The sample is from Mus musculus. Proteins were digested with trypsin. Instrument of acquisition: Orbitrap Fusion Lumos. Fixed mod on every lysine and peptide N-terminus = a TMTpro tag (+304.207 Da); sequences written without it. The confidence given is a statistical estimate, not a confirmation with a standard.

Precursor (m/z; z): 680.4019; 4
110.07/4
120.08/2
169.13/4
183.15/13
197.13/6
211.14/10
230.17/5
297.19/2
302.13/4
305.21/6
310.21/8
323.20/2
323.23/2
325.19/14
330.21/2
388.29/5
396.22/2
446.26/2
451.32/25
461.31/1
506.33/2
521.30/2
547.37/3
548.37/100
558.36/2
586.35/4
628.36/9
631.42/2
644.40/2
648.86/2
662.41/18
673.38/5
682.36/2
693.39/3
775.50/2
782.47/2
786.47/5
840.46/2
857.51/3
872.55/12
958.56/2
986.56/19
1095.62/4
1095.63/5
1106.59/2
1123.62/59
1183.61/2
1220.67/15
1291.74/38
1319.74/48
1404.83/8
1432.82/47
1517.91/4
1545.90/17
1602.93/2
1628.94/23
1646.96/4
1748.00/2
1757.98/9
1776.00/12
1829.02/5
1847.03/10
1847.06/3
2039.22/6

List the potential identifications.
RVAPEEHPVLLTEAPLNPK - 99%

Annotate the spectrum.
451.32: y1+, 548.37: y2+, 662.41: y3+, 775.50: y4+, 872.55: y5+, 461.31: b1+, 631.42: b3+, 857.51: b5+, 986.56: b6+, 1123.62: b7+, 1220.67: b8+, 1319.74: b9+, 1432.82: b10+, 1545.90: b11+, 1646.96: b12+, 1776.00: b13+, 1847.03: b14+, 644.40: y3-H2O+, 323.20: y3-NH3++, 1106.59: b7-NH3+, 1628.94: b12-H2O+, 1757.98: b13-H2O+, 1829.02: b14-H2O+, 958.56: a6+, 1095.62: a7+, 1291.74: a9+, 1404.83: a10+, 1517.91: a11+, 1748.00: a13+, 169.13: internal PV-CO, 183.15: internal PL-CO, 197.13: internal PV, 211.14: internal PL, 302.13: internal TEA, 310.21: internal PVL, 325.19: internal PLN, 396.22: internal APLN, 110.07: immonium H, 305.21: intact tag

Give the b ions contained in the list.
b1, b3, b5, b6, b7, b8, b9, b10, b11, b12, b13 and b14.

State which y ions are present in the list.
y1, y2, y3, y4 and y5.

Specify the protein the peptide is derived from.
Actin, cytoplasmic 2 (Actg1, P63260), residues 95 to 113; the same sequence is also encoded elsewhere (other genes: 1).

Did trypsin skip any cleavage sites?
Missed after R1; count 1.